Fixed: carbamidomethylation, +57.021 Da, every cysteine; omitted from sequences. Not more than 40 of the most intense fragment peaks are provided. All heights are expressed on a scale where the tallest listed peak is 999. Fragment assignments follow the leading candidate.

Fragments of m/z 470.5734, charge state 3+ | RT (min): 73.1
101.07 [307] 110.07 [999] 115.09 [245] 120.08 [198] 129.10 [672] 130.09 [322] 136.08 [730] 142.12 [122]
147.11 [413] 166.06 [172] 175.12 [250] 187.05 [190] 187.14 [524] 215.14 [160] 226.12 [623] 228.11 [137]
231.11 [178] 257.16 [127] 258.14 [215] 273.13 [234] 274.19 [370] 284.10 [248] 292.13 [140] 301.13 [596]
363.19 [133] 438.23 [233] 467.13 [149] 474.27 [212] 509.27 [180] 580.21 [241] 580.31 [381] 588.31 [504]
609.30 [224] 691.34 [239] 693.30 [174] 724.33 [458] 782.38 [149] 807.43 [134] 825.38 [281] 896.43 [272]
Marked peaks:
* 147.11 = y1 +K
* 438.23 = y3 +YQ
* 509.27 = y4 +A
* 580.31 = y5 +A
* 807.43 = y7 +VQ
* 129.10 = y1-H2O
* 130.09 = y1-NH3
* 257.16 = y2-H2O
* 258.14 = y2-NH3
* 691.34 = y6-NH3
* 101.07 = Imm-Q
* 120.08 = Imm-F
* 136.08 = Imm-Y
Match: EFTPQVQAAYQK
Confidence: probable
Next best: none
PTMs: none | Cleavages seen: 5 of 11 | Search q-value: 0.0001 | Measured neutral mass: 1408.698 Da | Residues whose order the peaks leave open: E1-Q5, V6-Q7, Y10-Q11

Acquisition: Species listed for the study: Macaca mulatta and Rattus norvegicus. Protease for the digest: trypsin. The instrument in this experiment was Q Exactive.